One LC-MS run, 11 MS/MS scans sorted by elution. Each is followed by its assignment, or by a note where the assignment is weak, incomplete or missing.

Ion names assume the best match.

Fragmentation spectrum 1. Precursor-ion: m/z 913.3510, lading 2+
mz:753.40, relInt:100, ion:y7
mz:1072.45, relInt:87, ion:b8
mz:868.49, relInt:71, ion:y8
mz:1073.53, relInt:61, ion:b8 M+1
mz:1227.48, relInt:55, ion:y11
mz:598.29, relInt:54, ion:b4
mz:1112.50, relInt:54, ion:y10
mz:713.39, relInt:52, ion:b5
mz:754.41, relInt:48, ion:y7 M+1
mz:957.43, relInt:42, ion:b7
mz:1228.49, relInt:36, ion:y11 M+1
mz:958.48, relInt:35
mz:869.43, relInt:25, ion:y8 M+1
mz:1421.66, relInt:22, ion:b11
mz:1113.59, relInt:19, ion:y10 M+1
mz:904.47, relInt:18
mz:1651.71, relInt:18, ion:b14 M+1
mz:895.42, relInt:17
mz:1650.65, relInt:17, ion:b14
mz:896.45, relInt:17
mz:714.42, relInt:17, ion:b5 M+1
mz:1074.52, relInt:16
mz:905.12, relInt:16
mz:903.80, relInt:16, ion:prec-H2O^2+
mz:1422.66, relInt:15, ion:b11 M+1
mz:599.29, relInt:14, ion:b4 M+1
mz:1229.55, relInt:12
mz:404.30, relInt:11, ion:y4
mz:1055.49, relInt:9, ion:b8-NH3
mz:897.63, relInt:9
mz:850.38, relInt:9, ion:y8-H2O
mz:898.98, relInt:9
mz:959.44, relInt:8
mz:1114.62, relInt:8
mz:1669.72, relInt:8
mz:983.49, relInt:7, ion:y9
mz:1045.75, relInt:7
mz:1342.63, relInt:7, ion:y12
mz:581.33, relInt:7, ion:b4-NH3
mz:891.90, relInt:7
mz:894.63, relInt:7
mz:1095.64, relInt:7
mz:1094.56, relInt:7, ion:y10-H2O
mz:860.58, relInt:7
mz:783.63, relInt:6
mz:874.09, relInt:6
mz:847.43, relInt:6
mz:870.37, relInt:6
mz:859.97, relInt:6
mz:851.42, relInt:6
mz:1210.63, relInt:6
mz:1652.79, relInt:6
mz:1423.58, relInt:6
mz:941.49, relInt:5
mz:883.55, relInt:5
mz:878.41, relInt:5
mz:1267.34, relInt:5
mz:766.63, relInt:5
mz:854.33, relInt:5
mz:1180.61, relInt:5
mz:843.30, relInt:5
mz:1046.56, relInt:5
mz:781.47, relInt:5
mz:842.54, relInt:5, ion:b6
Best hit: RYYDDEDDYGEGGDR with an M+1 precursor - near certain, 99%

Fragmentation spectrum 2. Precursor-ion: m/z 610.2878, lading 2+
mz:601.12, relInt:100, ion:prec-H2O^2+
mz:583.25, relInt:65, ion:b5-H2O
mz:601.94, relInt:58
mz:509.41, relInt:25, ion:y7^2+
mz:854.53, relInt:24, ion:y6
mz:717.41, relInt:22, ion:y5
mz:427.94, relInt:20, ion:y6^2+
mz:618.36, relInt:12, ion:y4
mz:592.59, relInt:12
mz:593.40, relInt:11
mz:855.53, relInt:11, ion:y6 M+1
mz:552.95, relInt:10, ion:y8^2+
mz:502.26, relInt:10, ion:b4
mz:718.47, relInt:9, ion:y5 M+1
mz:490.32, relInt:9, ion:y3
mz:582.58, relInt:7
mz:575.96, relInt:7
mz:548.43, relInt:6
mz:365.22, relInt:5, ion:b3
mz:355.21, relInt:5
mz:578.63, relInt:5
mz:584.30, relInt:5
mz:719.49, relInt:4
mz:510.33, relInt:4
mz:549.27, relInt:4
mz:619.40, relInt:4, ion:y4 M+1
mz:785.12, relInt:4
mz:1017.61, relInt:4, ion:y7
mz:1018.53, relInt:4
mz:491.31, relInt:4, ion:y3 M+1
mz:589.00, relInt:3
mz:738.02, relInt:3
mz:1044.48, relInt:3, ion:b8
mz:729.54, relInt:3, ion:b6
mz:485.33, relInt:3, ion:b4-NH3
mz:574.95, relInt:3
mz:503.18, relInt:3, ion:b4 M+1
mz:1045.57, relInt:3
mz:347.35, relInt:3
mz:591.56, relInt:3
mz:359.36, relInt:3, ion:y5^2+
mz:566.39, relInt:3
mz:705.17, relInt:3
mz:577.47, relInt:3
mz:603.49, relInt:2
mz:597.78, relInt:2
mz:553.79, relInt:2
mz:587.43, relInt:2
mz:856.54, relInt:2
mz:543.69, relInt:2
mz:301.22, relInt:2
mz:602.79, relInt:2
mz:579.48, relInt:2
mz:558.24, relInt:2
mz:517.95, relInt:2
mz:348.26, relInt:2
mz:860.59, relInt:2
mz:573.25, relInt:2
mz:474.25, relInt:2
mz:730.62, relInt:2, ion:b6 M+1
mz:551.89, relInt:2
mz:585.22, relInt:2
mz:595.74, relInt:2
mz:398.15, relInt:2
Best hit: NSYHVQWER with an M+1 precursor - near certain, 99%

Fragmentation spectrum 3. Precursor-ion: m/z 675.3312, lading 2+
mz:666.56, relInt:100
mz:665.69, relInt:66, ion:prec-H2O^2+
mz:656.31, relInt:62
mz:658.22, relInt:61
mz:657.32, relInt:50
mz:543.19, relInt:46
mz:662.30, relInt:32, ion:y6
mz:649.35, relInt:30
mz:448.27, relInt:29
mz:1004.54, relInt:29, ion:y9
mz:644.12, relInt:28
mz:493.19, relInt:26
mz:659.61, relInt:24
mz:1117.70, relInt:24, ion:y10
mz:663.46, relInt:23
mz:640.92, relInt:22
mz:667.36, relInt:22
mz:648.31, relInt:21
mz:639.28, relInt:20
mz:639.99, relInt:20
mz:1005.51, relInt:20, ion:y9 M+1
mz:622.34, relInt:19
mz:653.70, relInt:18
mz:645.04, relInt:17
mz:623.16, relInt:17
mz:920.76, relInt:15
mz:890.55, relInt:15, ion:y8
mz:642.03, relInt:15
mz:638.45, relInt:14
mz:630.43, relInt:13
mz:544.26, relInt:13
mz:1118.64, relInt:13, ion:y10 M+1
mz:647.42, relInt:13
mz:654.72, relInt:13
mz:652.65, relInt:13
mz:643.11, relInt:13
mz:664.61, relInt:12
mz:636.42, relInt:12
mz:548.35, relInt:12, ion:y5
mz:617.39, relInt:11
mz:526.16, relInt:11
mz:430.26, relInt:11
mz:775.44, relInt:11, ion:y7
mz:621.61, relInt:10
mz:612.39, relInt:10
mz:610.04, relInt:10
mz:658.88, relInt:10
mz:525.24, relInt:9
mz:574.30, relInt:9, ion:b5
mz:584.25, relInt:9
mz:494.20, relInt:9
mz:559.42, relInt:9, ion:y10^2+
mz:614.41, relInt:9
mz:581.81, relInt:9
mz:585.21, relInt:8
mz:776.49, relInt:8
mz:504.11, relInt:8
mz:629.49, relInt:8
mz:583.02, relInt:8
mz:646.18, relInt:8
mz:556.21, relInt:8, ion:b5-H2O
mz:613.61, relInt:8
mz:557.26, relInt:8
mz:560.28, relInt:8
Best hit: AC(+57.02)INDLNSNLSK with an M+1 precursor - near certain, 99%

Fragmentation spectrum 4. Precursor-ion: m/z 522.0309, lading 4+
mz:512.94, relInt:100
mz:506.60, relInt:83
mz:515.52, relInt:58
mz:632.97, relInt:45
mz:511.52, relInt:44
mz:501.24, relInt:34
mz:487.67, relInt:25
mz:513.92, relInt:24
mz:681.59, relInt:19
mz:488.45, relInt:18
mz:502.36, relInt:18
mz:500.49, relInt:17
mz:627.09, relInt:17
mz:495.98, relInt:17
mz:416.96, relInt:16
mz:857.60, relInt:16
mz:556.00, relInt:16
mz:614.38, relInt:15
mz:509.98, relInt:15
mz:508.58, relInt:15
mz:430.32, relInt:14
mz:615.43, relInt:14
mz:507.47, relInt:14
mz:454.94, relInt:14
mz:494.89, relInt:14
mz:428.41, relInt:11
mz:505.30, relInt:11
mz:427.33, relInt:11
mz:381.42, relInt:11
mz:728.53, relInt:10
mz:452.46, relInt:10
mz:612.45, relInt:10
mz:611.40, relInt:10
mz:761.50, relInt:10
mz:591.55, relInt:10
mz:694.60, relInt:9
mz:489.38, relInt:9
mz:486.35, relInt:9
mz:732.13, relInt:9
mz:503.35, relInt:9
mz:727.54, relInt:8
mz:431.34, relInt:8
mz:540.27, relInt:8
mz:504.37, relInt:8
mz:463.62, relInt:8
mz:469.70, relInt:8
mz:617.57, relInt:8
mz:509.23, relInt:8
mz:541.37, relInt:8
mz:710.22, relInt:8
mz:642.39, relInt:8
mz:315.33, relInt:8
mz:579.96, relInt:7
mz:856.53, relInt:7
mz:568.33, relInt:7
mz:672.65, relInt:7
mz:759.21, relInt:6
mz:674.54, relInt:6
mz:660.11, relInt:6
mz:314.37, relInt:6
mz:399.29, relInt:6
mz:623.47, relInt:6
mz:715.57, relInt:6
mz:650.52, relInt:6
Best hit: unidentified

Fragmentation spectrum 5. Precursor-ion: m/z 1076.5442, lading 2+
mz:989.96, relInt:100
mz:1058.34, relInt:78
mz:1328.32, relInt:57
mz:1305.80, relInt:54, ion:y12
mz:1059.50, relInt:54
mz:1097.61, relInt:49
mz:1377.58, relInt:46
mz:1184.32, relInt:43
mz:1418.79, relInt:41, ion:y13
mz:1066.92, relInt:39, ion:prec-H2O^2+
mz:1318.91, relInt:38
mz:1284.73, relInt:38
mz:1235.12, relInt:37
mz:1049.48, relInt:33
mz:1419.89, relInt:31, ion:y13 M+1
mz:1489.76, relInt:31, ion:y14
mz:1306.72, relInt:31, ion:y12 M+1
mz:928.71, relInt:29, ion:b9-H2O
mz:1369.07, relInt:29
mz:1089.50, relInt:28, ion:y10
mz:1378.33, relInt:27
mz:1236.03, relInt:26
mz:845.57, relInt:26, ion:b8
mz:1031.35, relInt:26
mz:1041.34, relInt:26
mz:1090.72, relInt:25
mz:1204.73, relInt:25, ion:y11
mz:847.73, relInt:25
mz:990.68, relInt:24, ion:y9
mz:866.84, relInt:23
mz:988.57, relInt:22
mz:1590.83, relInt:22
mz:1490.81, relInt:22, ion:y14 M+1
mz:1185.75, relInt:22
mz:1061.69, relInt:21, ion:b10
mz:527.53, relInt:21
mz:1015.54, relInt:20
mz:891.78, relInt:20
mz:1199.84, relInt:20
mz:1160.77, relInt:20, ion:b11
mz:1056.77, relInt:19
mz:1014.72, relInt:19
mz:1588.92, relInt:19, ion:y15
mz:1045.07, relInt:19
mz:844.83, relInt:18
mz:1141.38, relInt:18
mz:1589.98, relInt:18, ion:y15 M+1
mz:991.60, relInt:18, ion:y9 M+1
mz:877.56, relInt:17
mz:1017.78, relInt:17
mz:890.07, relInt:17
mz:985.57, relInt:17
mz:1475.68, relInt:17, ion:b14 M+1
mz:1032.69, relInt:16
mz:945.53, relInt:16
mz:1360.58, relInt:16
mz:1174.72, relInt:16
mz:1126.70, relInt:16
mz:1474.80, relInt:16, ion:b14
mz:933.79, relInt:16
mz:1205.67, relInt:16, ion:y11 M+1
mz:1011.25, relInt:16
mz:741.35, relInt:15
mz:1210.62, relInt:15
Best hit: KTATC(+57.02)VAITDVNAEDEATLK with an M+2 precursor - near certain, 99%

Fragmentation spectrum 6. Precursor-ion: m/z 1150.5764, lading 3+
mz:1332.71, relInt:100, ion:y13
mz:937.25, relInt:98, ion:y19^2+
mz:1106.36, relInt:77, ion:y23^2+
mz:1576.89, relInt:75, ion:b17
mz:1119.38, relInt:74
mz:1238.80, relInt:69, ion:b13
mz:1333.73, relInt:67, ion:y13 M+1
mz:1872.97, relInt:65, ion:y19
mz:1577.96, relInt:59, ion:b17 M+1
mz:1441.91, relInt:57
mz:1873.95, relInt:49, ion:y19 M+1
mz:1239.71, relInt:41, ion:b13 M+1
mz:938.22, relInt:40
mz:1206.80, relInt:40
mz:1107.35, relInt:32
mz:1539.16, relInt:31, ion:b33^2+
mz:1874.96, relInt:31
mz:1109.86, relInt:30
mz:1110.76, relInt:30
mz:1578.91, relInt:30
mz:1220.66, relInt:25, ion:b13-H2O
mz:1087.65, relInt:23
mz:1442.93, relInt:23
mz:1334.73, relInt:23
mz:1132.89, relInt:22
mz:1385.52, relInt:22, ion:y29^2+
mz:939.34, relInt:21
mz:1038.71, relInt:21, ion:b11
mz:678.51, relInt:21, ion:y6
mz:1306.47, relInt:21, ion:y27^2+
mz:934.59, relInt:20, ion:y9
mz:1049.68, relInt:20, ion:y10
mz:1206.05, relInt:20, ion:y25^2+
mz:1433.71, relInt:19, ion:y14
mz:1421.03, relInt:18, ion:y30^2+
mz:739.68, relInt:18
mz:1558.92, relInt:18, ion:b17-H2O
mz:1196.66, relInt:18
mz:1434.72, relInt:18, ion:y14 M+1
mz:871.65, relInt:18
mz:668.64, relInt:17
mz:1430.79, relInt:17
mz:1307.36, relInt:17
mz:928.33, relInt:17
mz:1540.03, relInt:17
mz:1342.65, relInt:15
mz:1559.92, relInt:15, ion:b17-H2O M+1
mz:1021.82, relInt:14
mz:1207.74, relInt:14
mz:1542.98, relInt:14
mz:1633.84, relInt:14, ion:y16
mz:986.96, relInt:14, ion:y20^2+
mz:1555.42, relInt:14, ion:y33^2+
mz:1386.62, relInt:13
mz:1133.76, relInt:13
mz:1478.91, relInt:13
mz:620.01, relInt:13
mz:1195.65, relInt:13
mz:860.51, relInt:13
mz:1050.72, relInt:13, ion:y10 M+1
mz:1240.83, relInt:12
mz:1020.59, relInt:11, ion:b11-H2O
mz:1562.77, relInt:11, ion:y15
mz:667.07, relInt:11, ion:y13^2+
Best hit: LPEPTAASATVAEPAAVPAAAETPADDAGQPHAPEK with an M+1 precursor - near certain, 98%

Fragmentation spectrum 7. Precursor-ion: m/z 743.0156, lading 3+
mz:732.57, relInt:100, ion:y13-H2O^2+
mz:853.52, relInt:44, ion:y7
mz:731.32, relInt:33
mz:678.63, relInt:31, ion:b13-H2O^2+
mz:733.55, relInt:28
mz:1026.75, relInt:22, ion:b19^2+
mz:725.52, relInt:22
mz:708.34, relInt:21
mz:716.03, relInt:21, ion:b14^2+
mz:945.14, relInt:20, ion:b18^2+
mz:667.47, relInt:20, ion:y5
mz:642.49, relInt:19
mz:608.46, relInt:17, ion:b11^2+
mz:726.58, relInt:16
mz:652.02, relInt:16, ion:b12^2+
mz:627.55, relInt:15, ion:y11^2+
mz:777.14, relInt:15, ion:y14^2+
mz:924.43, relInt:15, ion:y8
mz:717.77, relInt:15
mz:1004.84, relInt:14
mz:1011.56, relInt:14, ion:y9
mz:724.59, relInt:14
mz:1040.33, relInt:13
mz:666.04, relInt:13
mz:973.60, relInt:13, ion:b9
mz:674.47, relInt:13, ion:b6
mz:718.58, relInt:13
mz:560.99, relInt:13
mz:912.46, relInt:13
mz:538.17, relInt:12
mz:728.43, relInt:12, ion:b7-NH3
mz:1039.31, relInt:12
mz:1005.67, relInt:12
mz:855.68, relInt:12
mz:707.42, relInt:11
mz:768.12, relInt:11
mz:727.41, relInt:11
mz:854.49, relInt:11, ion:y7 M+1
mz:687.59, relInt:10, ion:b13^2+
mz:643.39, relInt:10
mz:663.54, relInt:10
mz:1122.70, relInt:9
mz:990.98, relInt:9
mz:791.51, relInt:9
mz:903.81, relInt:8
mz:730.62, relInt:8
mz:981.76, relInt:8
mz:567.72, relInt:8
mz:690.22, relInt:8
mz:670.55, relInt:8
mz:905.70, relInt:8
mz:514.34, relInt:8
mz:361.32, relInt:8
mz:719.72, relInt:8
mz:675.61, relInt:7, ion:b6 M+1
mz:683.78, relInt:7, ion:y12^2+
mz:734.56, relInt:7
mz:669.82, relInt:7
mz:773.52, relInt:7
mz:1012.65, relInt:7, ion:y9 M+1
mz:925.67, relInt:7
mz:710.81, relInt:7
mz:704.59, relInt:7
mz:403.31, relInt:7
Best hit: VFEANLADLNQSAGEEEAYR with an M+1 precursor - very likely, 90%; alternatively VFEANLADLN(+0.98)QSAGEEEAYR - long shot, 5%
The 1 Da shift has two readings: isotope or deamidation.

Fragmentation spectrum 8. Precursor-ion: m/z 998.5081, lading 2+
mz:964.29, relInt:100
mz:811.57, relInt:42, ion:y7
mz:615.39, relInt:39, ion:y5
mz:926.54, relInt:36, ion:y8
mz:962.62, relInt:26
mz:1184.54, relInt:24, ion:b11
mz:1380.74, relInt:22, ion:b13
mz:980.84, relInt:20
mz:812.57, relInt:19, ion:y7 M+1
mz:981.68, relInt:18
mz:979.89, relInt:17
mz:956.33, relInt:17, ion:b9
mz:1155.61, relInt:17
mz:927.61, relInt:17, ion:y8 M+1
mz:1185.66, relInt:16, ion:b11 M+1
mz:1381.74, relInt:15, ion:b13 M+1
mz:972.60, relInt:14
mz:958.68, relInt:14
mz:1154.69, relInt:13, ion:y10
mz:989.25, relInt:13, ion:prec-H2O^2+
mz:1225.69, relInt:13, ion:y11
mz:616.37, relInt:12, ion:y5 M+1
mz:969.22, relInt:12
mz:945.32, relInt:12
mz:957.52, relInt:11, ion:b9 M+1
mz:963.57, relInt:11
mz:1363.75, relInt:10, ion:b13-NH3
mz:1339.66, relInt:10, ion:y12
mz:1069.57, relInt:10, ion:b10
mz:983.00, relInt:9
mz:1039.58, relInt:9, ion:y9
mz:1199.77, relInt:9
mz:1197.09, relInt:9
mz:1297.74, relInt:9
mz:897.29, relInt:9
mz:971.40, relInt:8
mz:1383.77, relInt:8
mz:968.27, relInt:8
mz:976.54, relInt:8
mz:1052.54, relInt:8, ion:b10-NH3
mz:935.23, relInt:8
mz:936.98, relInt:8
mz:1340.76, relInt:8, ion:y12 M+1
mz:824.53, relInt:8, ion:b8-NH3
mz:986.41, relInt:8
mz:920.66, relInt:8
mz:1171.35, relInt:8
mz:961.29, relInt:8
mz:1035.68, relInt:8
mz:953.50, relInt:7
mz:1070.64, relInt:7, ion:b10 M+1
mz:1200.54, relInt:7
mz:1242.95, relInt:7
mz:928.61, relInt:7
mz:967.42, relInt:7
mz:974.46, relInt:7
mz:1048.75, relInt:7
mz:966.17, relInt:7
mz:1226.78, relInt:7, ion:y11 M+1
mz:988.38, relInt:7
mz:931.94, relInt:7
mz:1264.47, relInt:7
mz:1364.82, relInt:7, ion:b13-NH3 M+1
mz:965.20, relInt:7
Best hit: IGQLDENADIDPVPEITR with an M+1 precursor - very likely, 85%

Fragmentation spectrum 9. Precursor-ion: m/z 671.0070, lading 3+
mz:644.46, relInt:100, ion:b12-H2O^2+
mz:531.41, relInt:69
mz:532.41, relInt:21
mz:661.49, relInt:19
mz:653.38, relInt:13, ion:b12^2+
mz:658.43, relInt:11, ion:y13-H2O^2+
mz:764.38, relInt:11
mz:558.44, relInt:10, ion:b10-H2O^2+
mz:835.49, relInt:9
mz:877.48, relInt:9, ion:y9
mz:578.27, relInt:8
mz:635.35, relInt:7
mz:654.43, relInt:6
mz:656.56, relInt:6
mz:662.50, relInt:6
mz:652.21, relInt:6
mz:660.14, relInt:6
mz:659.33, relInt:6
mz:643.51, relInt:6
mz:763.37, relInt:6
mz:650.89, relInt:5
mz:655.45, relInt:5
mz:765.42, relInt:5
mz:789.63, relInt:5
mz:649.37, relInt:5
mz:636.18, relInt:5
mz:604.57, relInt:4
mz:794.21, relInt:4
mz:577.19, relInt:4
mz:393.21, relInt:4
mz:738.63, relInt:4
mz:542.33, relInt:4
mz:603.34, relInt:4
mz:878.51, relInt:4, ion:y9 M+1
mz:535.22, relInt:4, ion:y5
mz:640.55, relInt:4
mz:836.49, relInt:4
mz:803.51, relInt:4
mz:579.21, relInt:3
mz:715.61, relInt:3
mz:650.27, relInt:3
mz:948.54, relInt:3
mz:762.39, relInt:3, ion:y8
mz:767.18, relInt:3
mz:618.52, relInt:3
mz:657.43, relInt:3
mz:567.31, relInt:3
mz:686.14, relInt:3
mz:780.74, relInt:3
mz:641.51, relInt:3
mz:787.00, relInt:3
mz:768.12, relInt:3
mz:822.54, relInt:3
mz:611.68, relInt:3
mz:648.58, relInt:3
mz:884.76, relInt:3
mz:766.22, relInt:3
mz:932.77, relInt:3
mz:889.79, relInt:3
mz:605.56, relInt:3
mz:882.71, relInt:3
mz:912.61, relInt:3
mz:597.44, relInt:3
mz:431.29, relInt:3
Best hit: LFSDTLNQTIDGGITDATK with an M+1 precursor - toss-up, 60%

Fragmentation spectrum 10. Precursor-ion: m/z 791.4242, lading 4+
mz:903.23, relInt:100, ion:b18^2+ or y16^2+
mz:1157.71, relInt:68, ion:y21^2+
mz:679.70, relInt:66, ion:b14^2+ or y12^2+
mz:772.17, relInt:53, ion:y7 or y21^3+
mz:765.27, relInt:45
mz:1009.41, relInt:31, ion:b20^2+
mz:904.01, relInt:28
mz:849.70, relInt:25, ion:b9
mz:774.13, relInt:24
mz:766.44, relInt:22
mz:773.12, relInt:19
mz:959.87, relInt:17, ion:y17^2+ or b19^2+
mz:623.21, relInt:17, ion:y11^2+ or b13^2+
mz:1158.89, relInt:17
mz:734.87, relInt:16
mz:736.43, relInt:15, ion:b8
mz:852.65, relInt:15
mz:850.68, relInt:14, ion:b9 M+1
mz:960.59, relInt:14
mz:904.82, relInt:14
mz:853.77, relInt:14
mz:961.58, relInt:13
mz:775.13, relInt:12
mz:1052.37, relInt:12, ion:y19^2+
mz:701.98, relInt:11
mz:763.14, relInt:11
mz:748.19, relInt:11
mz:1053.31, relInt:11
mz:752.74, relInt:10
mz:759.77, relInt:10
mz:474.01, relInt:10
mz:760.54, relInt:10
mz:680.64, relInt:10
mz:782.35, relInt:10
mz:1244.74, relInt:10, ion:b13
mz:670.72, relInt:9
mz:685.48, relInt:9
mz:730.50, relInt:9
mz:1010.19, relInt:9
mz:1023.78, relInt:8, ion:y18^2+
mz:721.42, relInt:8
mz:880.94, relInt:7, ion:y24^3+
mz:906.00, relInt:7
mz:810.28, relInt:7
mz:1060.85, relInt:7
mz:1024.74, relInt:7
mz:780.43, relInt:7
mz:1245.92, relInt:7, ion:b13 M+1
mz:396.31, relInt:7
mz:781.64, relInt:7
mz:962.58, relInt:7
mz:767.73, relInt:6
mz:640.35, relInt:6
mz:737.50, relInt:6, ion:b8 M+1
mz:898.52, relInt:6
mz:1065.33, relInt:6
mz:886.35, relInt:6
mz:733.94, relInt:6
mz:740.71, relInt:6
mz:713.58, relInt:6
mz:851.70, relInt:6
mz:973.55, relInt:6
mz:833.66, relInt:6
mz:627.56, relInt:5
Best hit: APLAIGNVLPLGQITEGC(+57.02)IVC(+57.02)N(+0.98)VEAKPGDR - likely, 80%

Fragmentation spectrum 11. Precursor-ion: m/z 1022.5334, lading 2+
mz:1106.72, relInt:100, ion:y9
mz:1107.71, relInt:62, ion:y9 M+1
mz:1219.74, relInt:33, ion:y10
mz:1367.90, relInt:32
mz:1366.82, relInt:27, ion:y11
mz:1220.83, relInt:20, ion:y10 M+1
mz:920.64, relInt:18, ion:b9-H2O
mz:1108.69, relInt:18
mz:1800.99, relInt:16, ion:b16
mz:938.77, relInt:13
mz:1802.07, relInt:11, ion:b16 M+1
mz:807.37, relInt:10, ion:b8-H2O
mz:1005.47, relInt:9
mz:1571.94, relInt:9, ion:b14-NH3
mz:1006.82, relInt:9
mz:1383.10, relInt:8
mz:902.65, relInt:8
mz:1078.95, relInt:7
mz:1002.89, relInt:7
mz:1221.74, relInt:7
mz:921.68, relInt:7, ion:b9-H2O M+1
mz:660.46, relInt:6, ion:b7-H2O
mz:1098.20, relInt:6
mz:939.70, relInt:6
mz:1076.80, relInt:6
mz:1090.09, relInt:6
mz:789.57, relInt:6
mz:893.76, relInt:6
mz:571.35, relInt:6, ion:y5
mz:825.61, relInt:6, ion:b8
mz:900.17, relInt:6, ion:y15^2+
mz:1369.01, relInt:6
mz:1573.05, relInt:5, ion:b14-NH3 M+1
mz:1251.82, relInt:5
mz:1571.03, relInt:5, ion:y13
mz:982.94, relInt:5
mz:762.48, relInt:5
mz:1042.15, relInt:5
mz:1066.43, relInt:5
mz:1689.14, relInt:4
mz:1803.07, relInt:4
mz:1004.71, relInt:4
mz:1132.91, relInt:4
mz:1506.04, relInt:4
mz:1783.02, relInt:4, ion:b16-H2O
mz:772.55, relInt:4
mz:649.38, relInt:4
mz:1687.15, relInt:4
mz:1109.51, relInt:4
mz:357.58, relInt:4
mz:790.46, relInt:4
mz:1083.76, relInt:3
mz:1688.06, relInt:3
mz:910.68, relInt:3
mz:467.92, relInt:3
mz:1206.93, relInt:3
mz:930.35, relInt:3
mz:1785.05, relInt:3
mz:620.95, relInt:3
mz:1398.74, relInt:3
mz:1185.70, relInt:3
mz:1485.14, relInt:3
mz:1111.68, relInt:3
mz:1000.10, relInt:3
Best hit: SASLN(+0.98)GFFLPQFYDVIPK - likely, 80%

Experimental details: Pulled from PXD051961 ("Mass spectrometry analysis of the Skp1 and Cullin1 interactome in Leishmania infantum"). The sample was taken from Leishmania infantum. Affinity purification–mass spectrometry was used to define the interactomes of the Cullin-1-RING ligase components SKP1 and CUL1 in Leishmania infantum promastigotes. Lines expressing endogenously tagged 3xmyc-mCherry::SKP1 or 3xmyc-mCherry::CUL1 (three replicates each) were immunoprecipitated with anti-myc beads and compared to the untagged parental Cas9 T7 line (two replicates) as a negative control. Promastigote NP-40 lysates (20 mg protein) immunoprecipitated with anti-myc beads, on-bead trypsin digestion, C18 StageTip desalting; EASY-nLC PicoFrit C18 65 min gradient, Orbitrap Velos DDA top20 CID; Proteome Discoverer/Sequest. Sample details: material: promastigote cells; genotype: 3xmyc-mCherry::CUL1 tagged; treatment: anti-myc pull-down, bait CUL1; extract: anti-myc immunoprecipitate, on-bead tryptic digest. The proteins had been digested by trypsin. Instrument: LTQ Orbitrap Velos; fragmentation: CID. Fragment tolerance: 0.5 m/z.